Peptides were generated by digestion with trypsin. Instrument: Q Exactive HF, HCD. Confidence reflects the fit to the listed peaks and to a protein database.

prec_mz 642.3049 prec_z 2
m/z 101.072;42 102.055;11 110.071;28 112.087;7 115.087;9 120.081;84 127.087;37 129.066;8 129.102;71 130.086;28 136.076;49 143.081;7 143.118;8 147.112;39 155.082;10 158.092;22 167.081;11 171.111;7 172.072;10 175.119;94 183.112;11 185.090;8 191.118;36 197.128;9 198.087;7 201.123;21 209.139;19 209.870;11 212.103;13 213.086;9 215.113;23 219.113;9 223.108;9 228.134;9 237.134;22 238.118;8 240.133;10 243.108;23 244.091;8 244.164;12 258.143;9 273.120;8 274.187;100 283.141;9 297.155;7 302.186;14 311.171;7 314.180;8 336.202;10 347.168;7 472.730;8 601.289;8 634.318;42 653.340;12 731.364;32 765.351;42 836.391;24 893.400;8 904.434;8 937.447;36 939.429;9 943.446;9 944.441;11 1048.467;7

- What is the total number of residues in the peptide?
  Residue count: 12.

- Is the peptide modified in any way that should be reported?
  Negative.

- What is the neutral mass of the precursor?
  1282.595 Da, where the mass equals 2 times (m/z − 1.00728).

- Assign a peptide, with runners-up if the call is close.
  FAQTAMGTSDVR
Confidence in the match: 0.99

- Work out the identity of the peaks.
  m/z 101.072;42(imm Q) 102.055;11(unknown) 110.071;28(unknown) 112.087;7(imm R-NH3) 115.087;9(unknown) 120.081;84(imm F) 127.087;37(unknown) 129.066;8(unknown) 129.102;71(unknown) 130.086;28(unknown) 136.076;49(unknown) 143.081;7(unknown) 143.118;8(unknown) 147.112;39(unknown) 155.082;10(unknown) 158.092;22(y1-NH3) 167.081;11(unknown) 171.111;7(unknown) 172.072;10(unknown) 175.119;94(y1) 183.112;11(unknown) 185.090;8(unknown) 191.118;36(a2) 197.128;9(unknown) 198.087;7(unknown) 201.123;21(unknown) 209.139;19(unknown) 209.870;11(unknown) 212.103;13(unknown) 213.086;9(unknown) 215.113;23(unknown) 219.113;9(b2) 223.108;9(unknown) 228.134;9(unknown) 237.134;22(unknown) 238.118;8(unknown) 240.133;10(unknown) 243.108;23(unknown) 244.091;8(unknown) 244.164;12(unknown) 258.143;9(unknown) 273.120;8(unknown) 274.187;100(y2) 283.141;9(unknown) 297.155;7(unknown) 302.186;14(unknown) 311.171;7(unknown) 314.180;8(unknown) 336.202;10(unknown) 347.168;7(b3) 472.730;8(unknown) 601.289;8(unknown) 634.318;42(y6) 653.340;12(unknown) 731.364;32(unknown) 765.351;42(y7) 836.391;24(y8) 893.400;8(unknown) 904.434;8(unknown) 937.447;36(y9) 939.429;9(unknown) 943.446;9(unknown) 944.441;11(unknown) 1048.467;7(y10-NH3)

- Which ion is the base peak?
  m/z 274.187 is y2: the last 2 residues (VR), charge 1+.

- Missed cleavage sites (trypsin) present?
  The peptide contains none.